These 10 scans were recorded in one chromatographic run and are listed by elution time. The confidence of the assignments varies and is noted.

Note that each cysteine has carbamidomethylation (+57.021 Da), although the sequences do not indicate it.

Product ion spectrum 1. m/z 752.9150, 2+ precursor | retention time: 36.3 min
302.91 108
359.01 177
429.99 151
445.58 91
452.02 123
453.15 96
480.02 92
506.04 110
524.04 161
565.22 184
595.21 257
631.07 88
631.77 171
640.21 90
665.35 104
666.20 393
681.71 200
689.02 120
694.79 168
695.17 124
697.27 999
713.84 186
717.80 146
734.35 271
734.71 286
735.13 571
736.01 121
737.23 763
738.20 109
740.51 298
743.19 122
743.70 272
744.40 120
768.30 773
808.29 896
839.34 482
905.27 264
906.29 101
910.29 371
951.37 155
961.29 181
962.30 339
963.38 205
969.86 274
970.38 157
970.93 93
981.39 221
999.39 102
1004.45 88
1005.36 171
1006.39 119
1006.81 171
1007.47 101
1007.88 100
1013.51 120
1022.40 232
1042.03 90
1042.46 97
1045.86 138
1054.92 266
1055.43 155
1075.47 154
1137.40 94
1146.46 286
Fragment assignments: -
Matches: unassigned
Observed mass: 1503.815 Da

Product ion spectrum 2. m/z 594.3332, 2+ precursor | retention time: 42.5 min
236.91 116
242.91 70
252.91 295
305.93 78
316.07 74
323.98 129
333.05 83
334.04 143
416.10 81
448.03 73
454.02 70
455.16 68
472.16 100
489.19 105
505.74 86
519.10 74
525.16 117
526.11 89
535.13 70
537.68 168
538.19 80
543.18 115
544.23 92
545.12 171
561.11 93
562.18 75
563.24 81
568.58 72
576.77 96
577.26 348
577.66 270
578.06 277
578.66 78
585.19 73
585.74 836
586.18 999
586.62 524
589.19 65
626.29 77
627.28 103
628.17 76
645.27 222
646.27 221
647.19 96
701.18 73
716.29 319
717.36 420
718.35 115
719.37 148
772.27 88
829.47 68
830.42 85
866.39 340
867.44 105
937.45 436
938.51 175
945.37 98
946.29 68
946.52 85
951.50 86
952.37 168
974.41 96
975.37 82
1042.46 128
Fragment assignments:
- 416.10: y4
- 454.02: b5-H2O
- 472.16: b5
- 525.16: b6-H2O
- 543.18: b6
- 585.74: prec-H2O^2
- 586.18: prec-NH3^2
- 627.28: y7-H2O
- 645.27: y7
- 716.29: y8
- 772.27: b9
Matches:
- VSATLAGGDGLVK 0.60
- another sequence or form 0.40
Observed mass: 1186.652 Da

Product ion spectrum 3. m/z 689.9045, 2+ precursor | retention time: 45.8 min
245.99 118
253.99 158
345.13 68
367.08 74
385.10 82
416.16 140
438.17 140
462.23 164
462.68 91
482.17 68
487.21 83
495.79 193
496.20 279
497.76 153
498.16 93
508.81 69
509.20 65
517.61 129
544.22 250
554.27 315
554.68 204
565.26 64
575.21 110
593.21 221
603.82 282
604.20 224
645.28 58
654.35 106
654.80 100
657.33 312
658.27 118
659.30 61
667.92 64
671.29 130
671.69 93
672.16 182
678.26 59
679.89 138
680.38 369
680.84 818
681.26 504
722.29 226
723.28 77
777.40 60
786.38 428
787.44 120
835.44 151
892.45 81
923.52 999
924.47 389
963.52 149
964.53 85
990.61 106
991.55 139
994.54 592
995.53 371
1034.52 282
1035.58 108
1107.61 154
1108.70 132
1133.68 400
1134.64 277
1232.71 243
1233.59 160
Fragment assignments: -
Matches: unknown
Observed mass: 1377.794 Da

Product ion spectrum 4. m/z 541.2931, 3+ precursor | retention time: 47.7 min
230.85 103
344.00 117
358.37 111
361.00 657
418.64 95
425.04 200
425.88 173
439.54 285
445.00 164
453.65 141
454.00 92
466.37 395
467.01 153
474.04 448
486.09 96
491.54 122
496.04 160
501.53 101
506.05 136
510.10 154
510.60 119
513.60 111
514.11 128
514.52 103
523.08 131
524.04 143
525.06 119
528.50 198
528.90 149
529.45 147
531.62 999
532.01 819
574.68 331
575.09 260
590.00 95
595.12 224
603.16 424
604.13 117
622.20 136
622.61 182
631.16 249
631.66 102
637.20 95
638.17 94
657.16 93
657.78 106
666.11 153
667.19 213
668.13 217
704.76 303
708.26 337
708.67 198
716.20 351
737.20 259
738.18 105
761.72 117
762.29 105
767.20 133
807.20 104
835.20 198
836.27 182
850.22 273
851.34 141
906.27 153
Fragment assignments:
- 361.00: y3
- 453.65: b9^2
- 474.04: y4
- 510.10: b10^2
- 574.68: b11^2
- 603.16: y5
- 604.13: y5 13C
- 631.16: b12^2
- 704.76: y13^2
- 716.20: y6
- 761.72: y14^2
- 906.27: b9
Matches:
- VNSLHGQGILELGER 0.75
- another sequence or form 0.25
Observed mass: 1620.857 Da

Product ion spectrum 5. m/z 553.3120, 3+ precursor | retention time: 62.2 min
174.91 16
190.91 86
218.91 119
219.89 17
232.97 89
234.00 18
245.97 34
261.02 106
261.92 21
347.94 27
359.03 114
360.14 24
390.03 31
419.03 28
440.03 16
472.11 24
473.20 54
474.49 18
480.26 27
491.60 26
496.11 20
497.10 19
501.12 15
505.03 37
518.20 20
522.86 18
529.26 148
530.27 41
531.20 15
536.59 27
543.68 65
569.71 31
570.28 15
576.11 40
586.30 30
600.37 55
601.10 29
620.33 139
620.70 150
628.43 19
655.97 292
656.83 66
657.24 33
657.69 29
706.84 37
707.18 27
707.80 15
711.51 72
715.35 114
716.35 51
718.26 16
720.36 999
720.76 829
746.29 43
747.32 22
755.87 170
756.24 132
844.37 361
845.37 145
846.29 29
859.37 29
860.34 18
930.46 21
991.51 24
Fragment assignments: -
Matches: unidentified
Observed mass: 1656.914 Da

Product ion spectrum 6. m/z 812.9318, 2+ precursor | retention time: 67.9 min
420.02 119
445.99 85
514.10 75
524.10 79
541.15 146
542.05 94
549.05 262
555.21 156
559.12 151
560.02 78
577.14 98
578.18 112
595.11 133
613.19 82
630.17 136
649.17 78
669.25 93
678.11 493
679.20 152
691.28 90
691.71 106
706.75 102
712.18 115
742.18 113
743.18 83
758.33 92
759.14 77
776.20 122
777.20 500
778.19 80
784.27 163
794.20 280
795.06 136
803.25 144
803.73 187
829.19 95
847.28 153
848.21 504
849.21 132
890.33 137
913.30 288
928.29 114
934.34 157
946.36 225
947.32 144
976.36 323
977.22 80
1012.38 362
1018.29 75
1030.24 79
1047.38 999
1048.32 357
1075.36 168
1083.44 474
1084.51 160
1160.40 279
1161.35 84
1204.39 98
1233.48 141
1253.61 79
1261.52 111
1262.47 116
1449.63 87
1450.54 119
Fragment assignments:
- 514.10: a5
- 524.10: b5-H2O
- 555.21: y5
- 595.11: b6-H2O
- 613.19: b6
- 669.25: y6
- 691.71: y13^2
- 712.18: b7
- 784.27: y7
- 803.73: prec-H2O^2
- 913.30: y8
- 928.29: a9
- 1012.38: y9
- 1083.44: y10
- 1084.51: y10 13C
- 1253.61: y12
- 1450.54: b14
Matches:
- ELEGIAVEDNPALVR 0.65
- EIEGIAVEDNPALVR 0.30
The sequence fits with Ile and with Leu.
Observed mass: 1623.849 Da

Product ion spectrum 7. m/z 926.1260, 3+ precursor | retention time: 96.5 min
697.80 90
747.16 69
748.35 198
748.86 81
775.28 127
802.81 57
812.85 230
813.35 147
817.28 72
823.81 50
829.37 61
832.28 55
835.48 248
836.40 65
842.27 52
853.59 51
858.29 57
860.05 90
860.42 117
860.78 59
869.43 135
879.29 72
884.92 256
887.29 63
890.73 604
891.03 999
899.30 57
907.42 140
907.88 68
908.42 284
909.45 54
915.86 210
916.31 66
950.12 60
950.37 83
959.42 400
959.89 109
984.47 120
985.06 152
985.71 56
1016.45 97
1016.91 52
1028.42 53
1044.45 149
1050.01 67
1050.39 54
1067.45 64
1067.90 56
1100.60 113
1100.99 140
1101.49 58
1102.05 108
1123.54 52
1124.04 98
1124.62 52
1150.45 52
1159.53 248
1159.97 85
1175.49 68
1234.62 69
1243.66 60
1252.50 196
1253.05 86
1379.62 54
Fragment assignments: -
Matches: no confident match
Observed mass: 2775.356 Da

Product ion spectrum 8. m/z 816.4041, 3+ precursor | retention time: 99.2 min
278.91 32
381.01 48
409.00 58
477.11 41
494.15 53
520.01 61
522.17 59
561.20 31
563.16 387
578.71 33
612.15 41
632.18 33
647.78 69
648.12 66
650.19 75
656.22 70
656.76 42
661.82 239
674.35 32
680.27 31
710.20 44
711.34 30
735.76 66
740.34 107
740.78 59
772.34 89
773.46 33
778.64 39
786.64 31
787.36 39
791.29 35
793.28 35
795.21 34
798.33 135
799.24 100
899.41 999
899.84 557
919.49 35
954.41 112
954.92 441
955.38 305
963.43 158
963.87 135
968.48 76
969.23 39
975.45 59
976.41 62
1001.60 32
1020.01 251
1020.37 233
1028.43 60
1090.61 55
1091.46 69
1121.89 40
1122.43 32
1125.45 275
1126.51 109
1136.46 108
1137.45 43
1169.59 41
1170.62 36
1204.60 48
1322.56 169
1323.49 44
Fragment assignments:
- 522.17: b5
- 561.20: y5
- 650.19: b6
- 674.35: y6
- 899.41: y17^2
- 954.41: y18-H2O^2
- 963.43: y18^2
- 1020.01: y19^2
Matches:
- GFGFIQPDDGAADVFVHISAVER 0.90
Formula: C111H163N29O34 | Theoretical neutral mass: 2446.1917 Da | Share of listed intensity explained: 25% | Cleavages seen: 5 of 22 | Observed mass: 2446.190 Da

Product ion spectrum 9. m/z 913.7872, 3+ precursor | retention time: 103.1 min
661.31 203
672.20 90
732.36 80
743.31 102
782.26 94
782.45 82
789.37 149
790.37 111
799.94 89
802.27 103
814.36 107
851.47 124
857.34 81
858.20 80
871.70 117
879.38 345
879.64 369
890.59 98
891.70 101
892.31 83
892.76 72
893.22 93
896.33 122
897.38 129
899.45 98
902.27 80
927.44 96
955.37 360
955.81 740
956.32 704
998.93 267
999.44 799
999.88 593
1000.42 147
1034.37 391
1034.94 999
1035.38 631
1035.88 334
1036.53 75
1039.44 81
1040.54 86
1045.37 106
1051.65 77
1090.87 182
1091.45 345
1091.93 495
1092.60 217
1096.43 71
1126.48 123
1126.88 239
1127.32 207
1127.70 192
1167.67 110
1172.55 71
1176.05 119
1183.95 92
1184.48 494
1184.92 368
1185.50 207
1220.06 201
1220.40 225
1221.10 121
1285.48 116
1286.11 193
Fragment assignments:
- 672.20: b7
- 743.31: b8
- 799.94: b17^2
- 802.27: y7
- 891.70: y16^2
- 899.45: y8-H2O
- 955.81: y18^2
- 999.44: y19^2
- 1034.94: y20^2
- 1091.45: y21^2
- 1126.88: y22^2
- 1184.48: y23^2
- 1285.48: y25^2
Matches:
- VAMADALASGAIDIIVSSHDPQDVDTK 0.90
Formula: C116H191N31O43S | Theoretical neutral mass: 2738.3433 Da | Share of listed intensity explained: 31% | Cleavages seen: 10 of 26 | Observed mass: 2738.340 Da

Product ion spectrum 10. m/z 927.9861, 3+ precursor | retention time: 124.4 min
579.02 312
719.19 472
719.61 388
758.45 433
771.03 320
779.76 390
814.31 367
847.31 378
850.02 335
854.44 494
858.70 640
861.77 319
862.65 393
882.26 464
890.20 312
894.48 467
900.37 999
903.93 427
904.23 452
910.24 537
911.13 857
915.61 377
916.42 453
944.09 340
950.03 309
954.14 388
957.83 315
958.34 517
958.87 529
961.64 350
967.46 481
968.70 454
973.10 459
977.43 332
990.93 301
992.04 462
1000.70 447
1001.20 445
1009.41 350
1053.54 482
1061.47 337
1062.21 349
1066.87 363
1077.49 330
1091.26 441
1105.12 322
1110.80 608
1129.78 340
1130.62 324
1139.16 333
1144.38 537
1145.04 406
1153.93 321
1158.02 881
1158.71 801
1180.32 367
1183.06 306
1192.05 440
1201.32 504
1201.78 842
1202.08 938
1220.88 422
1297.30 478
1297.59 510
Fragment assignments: -
Matches: none found
Observed mass: 2780.936 Da

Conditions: Sample organism: Rhizobium cf. leguminosarum. Experimental condition: material: whole cell lysate; treatment: sulfoquinovose. Proteins were proteolysed with trypsin. The peptide ions were fragmented by CID; the mass spectrometer was LTQ Orbitrap Elite. The fragment scans are low resolution (about ±0.5 m/z).